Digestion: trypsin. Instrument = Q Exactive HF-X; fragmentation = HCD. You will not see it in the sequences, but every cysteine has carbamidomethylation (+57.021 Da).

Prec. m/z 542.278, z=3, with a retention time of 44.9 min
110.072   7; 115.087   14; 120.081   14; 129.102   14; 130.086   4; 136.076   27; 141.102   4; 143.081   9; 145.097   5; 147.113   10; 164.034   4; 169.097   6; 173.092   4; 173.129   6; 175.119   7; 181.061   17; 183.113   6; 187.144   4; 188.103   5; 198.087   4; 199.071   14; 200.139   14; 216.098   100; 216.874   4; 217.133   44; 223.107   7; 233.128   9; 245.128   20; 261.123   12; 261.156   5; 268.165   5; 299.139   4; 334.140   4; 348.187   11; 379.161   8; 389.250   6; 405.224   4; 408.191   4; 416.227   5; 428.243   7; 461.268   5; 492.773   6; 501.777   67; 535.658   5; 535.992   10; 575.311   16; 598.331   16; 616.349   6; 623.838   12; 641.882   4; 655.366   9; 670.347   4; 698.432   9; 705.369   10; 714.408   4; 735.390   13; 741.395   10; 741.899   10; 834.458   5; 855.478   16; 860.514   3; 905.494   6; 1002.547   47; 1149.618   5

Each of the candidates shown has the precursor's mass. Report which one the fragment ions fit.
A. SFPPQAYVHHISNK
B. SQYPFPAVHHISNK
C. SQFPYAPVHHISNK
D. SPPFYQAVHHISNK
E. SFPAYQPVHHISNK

B fits best. Matched b and y ions: 7 for A, 16 for B, 11 for C, 8 for D and 7 for E.

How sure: confident
Peaks accounted for: 147.11 y1, 261.16 y2, 348.19 y3, 461.27 y4, 598.33 y5, 735.39 y6, 834.46 y7, 905.49 y8, 1002.55 y9, 501.78 y9²⁺, 1149.62 y10, 575.31 y10²⁺, 623.84 y11²⁺, 416.23 y11³⁺, 705.37 y12²⁺, 216.10 b2, 379.16 b3, 129.10 y1-H2O, 130.09 y1-NH3, 492.77 y9-H2O²⁺, 198.09 b2-H2O, 199.07 b2-NH3, 188.10 a2, 141.10 internal-PA-CO, 169.10 internal-PA, 217.13 internal-PF-CO, 233.13 internal-YP-CO, 245.13 internal-PF, 261.12 internal-YP, 268.17 internal-PAV, 405.22 internal-PAVH, 408.19 internal-YPF, 655.37 internal-PAVHHI, 110.07 imm H, 120.08 imm F, 136.08 imm Y